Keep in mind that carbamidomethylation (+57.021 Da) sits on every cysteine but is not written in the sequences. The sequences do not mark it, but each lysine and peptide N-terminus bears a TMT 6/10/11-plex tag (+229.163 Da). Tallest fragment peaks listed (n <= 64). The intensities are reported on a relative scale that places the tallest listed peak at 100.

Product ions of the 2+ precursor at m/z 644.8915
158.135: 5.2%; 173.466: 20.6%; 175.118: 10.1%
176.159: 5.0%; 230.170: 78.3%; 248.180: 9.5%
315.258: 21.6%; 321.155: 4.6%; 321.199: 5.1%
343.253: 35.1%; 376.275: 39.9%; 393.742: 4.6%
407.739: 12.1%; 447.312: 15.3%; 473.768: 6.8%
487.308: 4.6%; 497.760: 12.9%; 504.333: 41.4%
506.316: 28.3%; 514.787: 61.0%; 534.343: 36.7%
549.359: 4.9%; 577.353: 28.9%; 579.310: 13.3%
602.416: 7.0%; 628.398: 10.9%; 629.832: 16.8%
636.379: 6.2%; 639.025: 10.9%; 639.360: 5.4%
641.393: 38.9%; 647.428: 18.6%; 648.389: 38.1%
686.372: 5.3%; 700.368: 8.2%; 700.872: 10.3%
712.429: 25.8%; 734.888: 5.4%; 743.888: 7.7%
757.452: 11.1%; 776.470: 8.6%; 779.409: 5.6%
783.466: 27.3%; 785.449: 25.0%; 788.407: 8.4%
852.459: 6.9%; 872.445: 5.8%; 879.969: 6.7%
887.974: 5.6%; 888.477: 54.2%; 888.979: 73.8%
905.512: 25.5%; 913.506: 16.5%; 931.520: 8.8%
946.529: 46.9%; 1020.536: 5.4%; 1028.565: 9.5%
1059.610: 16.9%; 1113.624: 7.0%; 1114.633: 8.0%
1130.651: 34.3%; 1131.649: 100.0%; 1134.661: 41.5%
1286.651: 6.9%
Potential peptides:
#1 LYAAHQK, probability 99%
Mods: only the fixed ones
Chemical formula: C54[13C]8H99N13[15N]2O14
Monoisotopic mass: 1287.7705 Da
Precursor mass error: -1.6 ppm
Intensity explained: 41%
Backbone bonds with an ion: 6 of 6
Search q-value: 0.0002
Protein match: T-complex protein 1 subunit theta-like protein (CTHT_0026160, G0S6B5)
Species: Chaetomium thermophilum
Measured neutral mass: 1287.768 Da
Matched peaks: whole tag 230.170; a1 315.258; b1 343.253; y1 376.275; y6++ 473.768; y2-NH3 487.308; y2 504.333; b2 506.316; a3 549.359; b3 577.353; precursor-NH3++ 636.379; y3 641.393; b4 648.389; y4 712.429; a5 757.452; y5 783.466; b5 785.449; b6 913.506; y6 946.529

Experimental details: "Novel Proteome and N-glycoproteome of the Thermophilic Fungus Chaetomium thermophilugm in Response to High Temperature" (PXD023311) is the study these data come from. The sample originates from Thermochaetoides thermophila. Recorded for this sample: strain: CGMCC 3.17990; material: mycelium; medium: CCM medium; time: 3 days growth; temperature: 30, 50 and 55 °C mixed in one TMT set; fraction: 3. Peptides were generated by digestion with trypsin. Setup: Q Exactive Plus, HCD.